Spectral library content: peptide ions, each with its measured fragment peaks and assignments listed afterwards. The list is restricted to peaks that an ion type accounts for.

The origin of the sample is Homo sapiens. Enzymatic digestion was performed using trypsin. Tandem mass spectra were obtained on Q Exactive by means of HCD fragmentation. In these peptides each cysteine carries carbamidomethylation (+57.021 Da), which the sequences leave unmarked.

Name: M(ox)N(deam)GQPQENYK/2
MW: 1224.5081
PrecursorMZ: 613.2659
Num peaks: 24
129.103 9 y1-H2O
130.087 6 y1-NH3
136.076 6 immonium Y
147.113 10 y1
199.072 8 b2-CH4SO
226.119 10 int QP
245.059 6 b2-H2O
246.043 16 b2-NH3
263.070 18 b2
303.065 19 b3-NH3
310.177 8 y2
320.092 29 b3
355.164 9 int PQE
389.691 7 y6++
424.221 12 y3
448.151 20 b4
469.206 11 int PQEN
553.265 17 y4
632.268 8 int PQENY
761.350 8 y6-NH3
778.375 100 y6
889.409 14 y7-NH3
946.432 8 y8-NH3
963.455 42 y8
Reliability: firm, 98%